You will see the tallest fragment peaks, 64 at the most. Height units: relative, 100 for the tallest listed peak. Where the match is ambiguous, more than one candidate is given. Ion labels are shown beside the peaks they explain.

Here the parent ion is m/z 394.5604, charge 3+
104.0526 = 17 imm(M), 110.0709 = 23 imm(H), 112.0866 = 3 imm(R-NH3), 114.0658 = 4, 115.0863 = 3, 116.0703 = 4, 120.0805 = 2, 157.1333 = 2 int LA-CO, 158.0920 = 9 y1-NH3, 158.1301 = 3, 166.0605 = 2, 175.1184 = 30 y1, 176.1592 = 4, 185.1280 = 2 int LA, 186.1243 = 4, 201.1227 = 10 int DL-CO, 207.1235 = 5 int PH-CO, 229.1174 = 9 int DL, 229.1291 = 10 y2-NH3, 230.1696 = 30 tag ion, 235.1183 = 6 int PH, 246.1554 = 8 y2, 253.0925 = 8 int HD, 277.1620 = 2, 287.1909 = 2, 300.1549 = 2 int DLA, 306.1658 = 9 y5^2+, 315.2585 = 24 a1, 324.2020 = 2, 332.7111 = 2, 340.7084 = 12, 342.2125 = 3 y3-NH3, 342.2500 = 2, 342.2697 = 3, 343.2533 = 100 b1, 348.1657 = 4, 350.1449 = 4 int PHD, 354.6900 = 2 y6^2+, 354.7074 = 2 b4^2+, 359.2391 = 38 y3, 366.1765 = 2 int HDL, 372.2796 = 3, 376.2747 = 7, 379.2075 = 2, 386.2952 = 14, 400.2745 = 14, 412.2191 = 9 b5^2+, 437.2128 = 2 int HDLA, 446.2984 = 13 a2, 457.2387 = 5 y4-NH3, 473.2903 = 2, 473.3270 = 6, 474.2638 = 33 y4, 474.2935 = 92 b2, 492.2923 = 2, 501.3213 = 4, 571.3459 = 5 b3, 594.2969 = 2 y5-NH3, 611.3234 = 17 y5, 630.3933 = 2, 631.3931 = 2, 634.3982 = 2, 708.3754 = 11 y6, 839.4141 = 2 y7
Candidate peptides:
1) [TMT6plex]-LMPHDLAR (confidence 0.99)
Theoretical neutral mass: 1180.6590 Da; Precursor error: +0.4 ppm; Intensity explained: 83%; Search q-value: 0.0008; Protein match: Trifunctional enzyme subunit beta, mitochondrial (HADHB, A0ABI7XL76); Protein's organism: Felis catus

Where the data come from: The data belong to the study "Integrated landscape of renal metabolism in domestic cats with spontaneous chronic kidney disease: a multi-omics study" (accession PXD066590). organism=Felis catus. The proteins were cleaved with trypsin. Data acquired on Orbitrap Fusion Lumos.